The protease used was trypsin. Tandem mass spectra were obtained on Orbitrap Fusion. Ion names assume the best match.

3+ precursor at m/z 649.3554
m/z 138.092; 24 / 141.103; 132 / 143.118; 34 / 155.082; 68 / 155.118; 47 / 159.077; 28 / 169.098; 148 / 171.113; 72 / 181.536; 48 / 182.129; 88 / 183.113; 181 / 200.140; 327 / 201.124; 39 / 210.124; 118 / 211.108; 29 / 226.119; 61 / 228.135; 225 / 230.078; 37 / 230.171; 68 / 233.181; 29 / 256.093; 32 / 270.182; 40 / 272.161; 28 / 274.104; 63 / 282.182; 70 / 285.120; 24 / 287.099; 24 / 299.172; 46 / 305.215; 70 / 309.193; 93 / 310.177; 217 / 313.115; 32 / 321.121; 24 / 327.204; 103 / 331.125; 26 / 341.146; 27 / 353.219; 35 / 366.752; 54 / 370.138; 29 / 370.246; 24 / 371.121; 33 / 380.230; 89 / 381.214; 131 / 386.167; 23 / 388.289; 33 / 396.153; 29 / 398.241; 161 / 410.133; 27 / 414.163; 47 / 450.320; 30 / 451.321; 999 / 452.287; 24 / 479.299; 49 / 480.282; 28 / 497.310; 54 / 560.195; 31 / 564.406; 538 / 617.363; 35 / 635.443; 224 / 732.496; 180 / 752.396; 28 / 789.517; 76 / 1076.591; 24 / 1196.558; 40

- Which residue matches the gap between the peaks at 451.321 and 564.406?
  Measured gap 113.085 versus residue mass 113.084: a match to leucine or isoleucine (L/I).

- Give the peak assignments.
  451.321 y1 +K[+304.2071], 564.406 y2 +L, 635.443 y3 +A, 732.496 y4 +P, 366.752 y4 2+, 789.517 y5 +G, 228.135 b2 +QV, 327.204 b3 +V, 398.241 b4 +A, 497.310 b5 +V, 210.124 b2-H2O, 211.108 b2-NH3, 309.193 b3-H2O, 310.177 b3-NH3, 380.230 b4-H2O, 381.214 b4-NH3, 479.299 b5-H2O, 480.282 b5-NH3, 752.396 b8-H2O, 1196.558 b13-H2O, 200.140 a2, 370.246 a4, 141.103 internal PA-CO, 143.118 internal VA-CO, 155.082 internal GP, 159.077 internal TG, 169.098 internal PA, 171.113 internal VA, 183.113 internal VT-H2O, 201.124 internal VT, 226.119 internal GPA, 230.078 internal ND, 256.093 internal TGD-H2O, 270.182 internal VVA, 272.161 internal AVT, 274.104 internal TGD, 282.182 internal PAL, 287.099 internal NDG, 313.115 internal TND-H2O, 331.125 internal TND, 341.146 internal DGPA, 305.215 intact tag

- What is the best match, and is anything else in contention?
  QVVAVTGDGTNDGPALK[+304.2071] - secure

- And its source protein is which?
  Plasma membrane calcium-transporting ATPase 2 (Atp2b2, Q9R0K7), residues 768 to 784; number of other genes with the same peptide: 3.

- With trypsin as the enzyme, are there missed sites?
  No missed sites.

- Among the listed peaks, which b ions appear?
  b2, b3, b4 and b5.